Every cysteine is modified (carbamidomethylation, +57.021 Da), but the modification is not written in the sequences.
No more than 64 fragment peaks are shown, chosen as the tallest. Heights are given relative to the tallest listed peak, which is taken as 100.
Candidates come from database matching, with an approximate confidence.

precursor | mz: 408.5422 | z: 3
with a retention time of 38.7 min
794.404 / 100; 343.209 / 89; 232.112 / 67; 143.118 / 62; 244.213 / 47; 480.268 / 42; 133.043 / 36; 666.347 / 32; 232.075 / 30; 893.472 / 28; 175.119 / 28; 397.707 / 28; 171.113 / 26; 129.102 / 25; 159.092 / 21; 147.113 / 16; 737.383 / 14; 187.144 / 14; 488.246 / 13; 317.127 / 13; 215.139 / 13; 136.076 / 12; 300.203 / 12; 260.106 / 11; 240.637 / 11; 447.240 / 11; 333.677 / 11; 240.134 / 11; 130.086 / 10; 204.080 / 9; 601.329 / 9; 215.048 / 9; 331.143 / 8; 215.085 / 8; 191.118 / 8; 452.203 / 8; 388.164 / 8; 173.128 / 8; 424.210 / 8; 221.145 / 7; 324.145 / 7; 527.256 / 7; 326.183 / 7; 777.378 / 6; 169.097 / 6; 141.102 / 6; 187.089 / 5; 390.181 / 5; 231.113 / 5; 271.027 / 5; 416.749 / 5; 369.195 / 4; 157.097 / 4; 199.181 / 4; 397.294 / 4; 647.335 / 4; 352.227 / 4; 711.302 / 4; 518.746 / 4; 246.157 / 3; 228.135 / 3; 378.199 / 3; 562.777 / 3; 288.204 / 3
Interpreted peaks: 129.10 is int VG-CO; 133.04 is imm C(cam); 141.10 is int PA-CO; 143.12 is a2; 157.10 is int VG; 159.09 is imm W; 169.10 is int PA; 171.11 is b2; 175.12 is y1; 204.08 is int AC-CO; 228.14 is int VGA; 232.08 is int AC; 232.11 is int CV-CO; 240.64 is y4(2+); 246.16 is y2; 260.11 is int CV; 317.13 is int CVG; 324.15 is int WH; 326.18 is y3-NH3; 331.14 is b3; 333.68 is y5(2+); 343.21 is y3; 369.20 is y6(2+); 388.16 is int ACVG; 397.71 is y7(2+); 447.24 is y8(2+); 452.20 is int GAWH; 480.27 is y4; 518.75 is y9-NH3(2+); 527.26 is y9(2+); 562.78 is y10(2+); 666.35 is y5; 737.38 is y6; 777.38 is y7-NH3; 794.40 is y7; 893.47 is y8
Rank 1: VACVGAWHPAR
Match probability: 99%
Modified residues: only the fixed ones; Molecular formula: C54H82N18O13S; Calculated mass: 1222.6029 Da; Precursor error: +1.5 ppm; Matched intensity: 75%; Cleavages seen: 10 of 10

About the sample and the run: Taxonomy: Entamoeba histolytica HM-1:IMSS. DSP crosslinking, anti-HA agarose immunoprecipitation, HA-peptide elution; SP3 cleanup, reduction/alkylation, on-bead trypsin digestion; nanoLC C18 reverse-phase, Orbitrap Fusion Lumos DDA with HCD; Mascot/Scaffold search. Recorded for this sample: strain: HM-1:IMSS; material: trophozoites; genotype: HA-EhRacM overexpression; treatment: DSP crosslinking; medium: BIS medium; extract: anti-HA co-immunoprecipitation eluate. Digestion protease: trypsin. For these measurements the instrument was Orbitrap Fusion Lumos.